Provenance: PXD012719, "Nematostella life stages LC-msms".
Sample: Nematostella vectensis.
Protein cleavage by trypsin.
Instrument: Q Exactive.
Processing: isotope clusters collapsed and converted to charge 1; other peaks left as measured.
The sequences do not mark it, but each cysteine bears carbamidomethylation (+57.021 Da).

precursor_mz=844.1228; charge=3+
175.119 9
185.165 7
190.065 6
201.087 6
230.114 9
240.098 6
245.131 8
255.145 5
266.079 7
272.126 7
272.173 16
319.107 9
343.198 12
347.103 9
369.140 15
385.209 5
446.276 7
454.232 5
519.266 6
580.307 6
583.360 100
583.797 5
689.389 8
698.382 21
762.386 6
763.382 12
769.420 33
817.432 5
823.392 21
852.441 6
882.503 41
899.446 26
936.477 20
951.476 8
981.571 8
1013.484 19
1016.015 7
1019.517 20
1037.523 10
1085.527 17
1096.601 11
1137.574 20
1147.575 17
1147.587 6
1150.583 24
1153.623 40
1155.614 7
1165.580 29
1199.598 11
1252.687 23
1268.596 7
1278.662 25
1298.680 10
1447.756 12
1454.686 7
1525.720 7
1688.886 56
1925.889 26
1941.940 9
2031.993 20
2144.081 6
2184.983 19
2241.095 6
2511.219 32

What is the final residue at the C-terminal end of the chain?
Arginine (R)

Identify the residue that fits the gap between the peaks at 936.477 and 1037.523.
The separation is 101.046, consistent with threonine (T) at residue mass 101.048.

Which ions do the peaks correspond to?
175.119 [y1], 272.173 [y2], 583.360 [y5], 698.382 [y6], 769.420 [y7], 385.209 [y7^2], 882.503 [y8], 981.571 [y9], 1096.601 [y10], 1153.623 [y11], 1252.687 [y12], 580.307 [b5], 823.392 [b7], 936.477 [b8], 1037.523 [b9], 519.266 [b9^2], 1165.580 [b10], 1278.662 [b11], 255.145 [y2-NH3], 1019.517 [b9-H2O], 1147.575 [b10-H2O], 230.114 [int TQ], 272.126 [int VGD], 343.198 [int LTQ]

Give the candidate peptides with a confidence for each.
ITHEVNELTQIVGDVIADPTLPR
Probability correct: 99%